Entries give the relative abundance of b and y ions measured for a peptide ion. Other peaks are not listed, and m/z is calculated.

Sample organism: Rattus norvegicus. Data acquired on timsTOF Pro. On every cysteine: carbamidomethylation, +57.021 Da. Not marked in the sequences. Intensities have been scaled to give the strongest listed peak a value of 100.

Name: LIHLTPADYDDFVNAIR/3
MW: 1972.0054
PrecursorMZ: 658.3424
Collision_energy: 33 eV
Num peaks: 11
473.283 60 y4
477.318 33 b4
572.352 100 y5
578.366 49 b5
719.420 49 y6
807.894 38 b14++
834.447 11 y7
861.483 32 b8
949.474 68 y8
1024.546 100 b9
1254.600 34 b11

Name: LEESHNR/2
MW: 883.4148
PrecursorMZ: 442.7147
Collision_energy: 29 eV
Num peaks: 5
426.221 57 y3
513.253 53 y4
642.295 100 y5
710.310 42 b6
771.338 98 y6

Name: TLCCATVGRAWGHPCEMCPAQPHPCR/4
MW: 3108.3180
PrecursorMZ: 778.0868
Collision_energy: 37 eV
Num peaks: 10
432.202 61 y3
535.200 40 b4
561.750 91 y9++
606.237 75 b5
666.314 64 y5
667.311 74 b12++
735.840 100 b13++
794.373 22 y6
820.333 95 y13++
1090.513 30 b10

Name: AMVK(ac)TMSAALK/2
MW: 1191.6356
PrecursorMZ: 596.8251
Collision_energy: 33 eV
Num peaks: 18
203.085 8 b2
260.197 10 y2
302.153 13 b3
331.234 11 y3
402.271 8 y4
472.259 7 b4
489.303 18 y5
573.307 6 b5
620.344 13 y6
704.347 6 b6
721.391 100 y7
791.379 3 b7
862.416 3 b8
891.497 13 y8
933.453 5 b9
990.565 29 y9
1046.537 2 b10
1121.606 8 y10

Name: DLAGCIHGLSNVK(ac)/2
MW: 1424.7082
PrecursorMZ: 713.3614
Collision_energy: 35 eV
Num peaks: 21
229.118 30 b2
288.192 69 y2
300.155 27 b3
357.177 5 b4
402.235 45 y3
489.267 100 y4
517.208 36 b5
602.351 19 y5
630.292 25 b6
659.372 17 y6
767.350 31 b7
796.431 43 y7
824.372 64 b8
909.515 72 y8
937.456 68 b9
1024.488 4 b10
1069.546 19 y9
1126.567 26 y10
1138.531 58 b11
1197.604 18 y11
1237.599 36 b12

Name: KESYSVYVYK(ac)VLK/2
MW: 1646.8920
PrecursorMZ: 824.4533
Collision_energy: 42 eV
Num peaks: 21
258.145 30 b2
260.197 30 y2
345.177 37 b3
359.265 26 y3
508.240 100 b4
529.371 28 y4
595.272 33 b5
692.434 43 y5
694.341 33 b6
791.503 34 y6
857.404 25 b7
954.566 54 y7
956.472 30 b8
1053.634 43 y8
1119.536 33 b9
1140.666 40 y9
1289.641 31 b10
1303.730 36 y10
1388.710 28 b11
1390.762 31 y11
1519.804 4 y12

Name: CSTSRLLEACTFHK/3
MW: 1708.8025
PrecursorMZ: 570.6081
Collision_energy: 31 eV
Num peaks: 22
266.648 41 y4++
284.172 66 y2
349.118 24 b3
353.171 53 b6++
382.181 44 y6++
431.240 51 y3
474.234 55 b8++
509.753 33 b9++
532.288 58 y4
592.251 37 b5
681.353 52 y11++
692.318 72 y5
705.335 23 b6
731.877 61 y12++
763.356 48 y6
775.393 100 y13++
782.356 53 b13++
818.419 21 b7
892.398 44 y7
947.461 31 b8
1005.482 54 y8
1018.499 27 b9

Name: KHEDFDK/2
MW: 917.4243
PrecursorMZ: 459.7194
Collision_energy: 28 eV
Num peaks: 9
266.161 62 b2
395.204 27 b3
409.208 60 y3
510.231 18 b4
524.235 47 y4
653.278 100 y5
657.299 20 b5
772.326 56 b6
790.337 68 y6

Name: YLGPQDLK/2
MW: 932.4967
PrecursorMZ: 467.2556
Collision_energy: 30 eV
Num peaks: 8
260.197 60 y2
375.224 32 y3
503.282 29 y4
559.287 22 b5
600.335 100 y5
657.357 97 y6
674.314 27 b6
770.441 27 y7

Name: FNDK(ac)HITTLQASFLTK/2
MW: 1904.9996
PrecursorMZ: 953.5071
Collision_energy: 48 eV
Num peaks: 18
248.160 100 y2
361.245 91 y3
508.313 40 y4
547.251 10 b4
595.345 12 y5
666.382 70 y6
684.310 73 b5
794.441 35 y7
797.394 73 b6
898.442 10 b7
907.525 51 y8
999.489 55 b8
1008.572 46 y9
1109.620 45 y10
1112.573 56 b9
1222.704 38 y11
1311.669 21 b11
1359.763 65 y12

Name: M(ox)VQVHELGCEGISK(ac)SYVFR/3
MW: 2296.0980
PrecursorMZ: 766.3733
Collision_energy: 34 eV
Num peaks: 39
247.111 30 b2
322.187 52 y2
421.232 88 y6++
421.256 48 y3
464.748 44 y7++
474.238 61 b4
521.290 36 y8++
535.742 35 b9++
549.801 24 y9++
584.319 39 y4
600.263 100 b10++
611.297 33 b5
614.322 31 y10++
628.774 80 b11++
671.351 51 y5
685.316 45 b12++
694.337 48 y11++
722.848 62 y12++
728.832 45 b13++
779.390 37 y13++
841.457 47 y6
853.424 29 b7
857.400 36 b15++
910.445 39 b8
912.441 6 y15++
928.489 91 y7
938.932 43 b16++
961.975 23 y16++
988.466 26 b17++
1026.004 47 y17++
1041.573 15 y8
1062.000 37 b18++
1070.476 23 b9
1098.594 41 y9
1199.518 22 b10
1227.637 32 y10
1256.540 31 b11
1369.624 51 b12
1456.656 28 b13

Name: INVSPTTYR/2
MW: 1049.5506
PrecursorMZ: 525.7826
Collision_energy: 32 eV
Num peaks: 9
228.134 36 b2
327.203 29 b3
414.235 21 b4
439.230 15 y3
540.278 30 y4
637.330 100 y5
724.362 47 y6
823.431 38 y7
937.474 16 y8

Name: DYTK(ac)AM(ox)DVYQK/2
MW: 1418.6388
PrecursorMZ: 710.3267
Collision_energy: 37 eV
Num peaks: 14
275.171 55 y2
279.098 75 b2
380.145 100 b3
438.235 75 y3
537.303 47 y4
550.251 62 b4
621.288 82 b5
652.330 66 y5
799.365 58 y6
870.403 61 y7
883.350 45 b7
1040.508 14 y8
1141.556 26 y9
1145.482 32 b9